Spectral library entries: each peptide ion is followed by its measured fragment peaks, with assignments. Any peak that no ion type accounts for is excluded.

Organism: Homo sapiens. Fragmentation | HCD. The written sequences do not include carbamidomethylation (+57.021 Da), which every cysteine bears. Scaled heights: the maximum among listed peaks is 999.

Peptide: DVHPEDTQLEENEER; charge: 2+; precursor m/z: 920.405
175.119	94	y1
187.109	14	a2
227.102	11	PE internal
235.119	58	HP internal
237.134	47	VH internal
304.162	74	y2
324.167	11	a3
334.151	229	b3-H2O
342.129	10	PED internal
352.161	715	b3
547.249	57	y4
693.285	38	b6
736.315	12	y12-NH3(2+)
744.825	105	y12(2+)
804.342	78	y13-H2O(2+)
804.852	147	y13-NH3(2+)
805.336	94	y6
813.354	220	y13(2+)
862.888	45	y14(2+)
911.396	44	precursor-H2O(2+)
911.898	71	precursor-NH3(2+)
1046.480	31	y8
1147.517	126	y9
1262.534	78	y10
1391.598	76	y11
1488.644	999	y12
Certainty: 99%

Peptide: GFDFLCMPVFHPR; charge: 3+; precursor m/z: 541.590
120.081	951	imm(F)
133.042	115	imm(C(cam))
169.133	78	PV-CO internal
175.118	24	y1
177.101	816	a2
197.128	39	PV internal
205.097	268	b2
233.164	101	FL-CO internal
235.107	261	FD-CO internal
246.125	21	LC-CO internal
261.159	21	FL internal
263.102	292	FD internal
272.170	159	y2
274.122	177	LC internal
320.123	245	b3
376.185	80	DFL internal
376.711	245	y6(2+)
409.229	89	y3
421.190	28	FLC internal
442.231	30	y7(2+)
522.247	41	y8(2+)
556.297	187	y4
655.363	73	y5
752.417	999	y6
883.458	181	y7
1043.481	166	y8
1156.575	69	y9
Certainty: 99%

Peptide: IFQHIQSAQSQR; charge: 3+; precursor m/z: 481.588
101.071	212	imm(Q)
110.071	999	imm(H)
120.081	860	imm(F)
175.119	284	y1
223.154	543	HI-CO internal
233.164	380	a2
251.149	501	HI internal
266.124	99	QH internal
276.133	88	FQ internal
379.207	113	QHI internal
390.208	363	y3
413.192	425	FQH internal
498.284	104	a4
501.245	113	y4-NH3
518.267	431	y4
526.276	243	b4
527.771	411	y9(2+)
582.794	241	y10-H2O(2+)
583.292	327	y10-NH3(2+)
589.308	296	y5
665.334	324	y11(2+)
676.332	555	y6
787.365	177	y7-NH3
804.391	882	y7
917.476	598	y8
1054.541	195	y9
Certainty: 99%

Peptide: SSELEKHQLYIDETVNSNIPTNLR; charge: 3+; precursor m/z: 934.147
286.103	73	b3-H2O
304.115	56	b3
402.243	24	y3
417.197	27	b4
526.773	29	b9(2+)
583.317	68	y5-NH3
600.346	999	y5
608.304	93	b10(2+)
664.845	72	b11(2+)
713.432	145	y6
722.359	137	b12(2+)
786.873	68	b13(2+)
793.386	111	b7-H2O
827.479	163	y7
837.406	79	b14(2+)
837.905	91	b14(2+) iso1
878.429	28	b15-NH3(2+)
914.504	245	y8
922.434	32	b8-NH3
928.474	75	precursor-NH3(3+)
939.448	57	b8
943.956	28	b16(2+)
1011.517	144	y9-NH3
1028.547	608	y9
1044.495	78	b18(2+)
1052.536	101	b9
1092.534	72	b19-NH3(2+)
1101.040	60	b19(2+)
1101.547	101	b19(2+) iso1
1127.618	162	y10
1215.592	95	b10
1228.659	113	y11
1328.685	55	b11
1357.705	61	y12
1472.726	114	y13
1585.815	51	y14
1772.871	59	b15
Certainty: 99%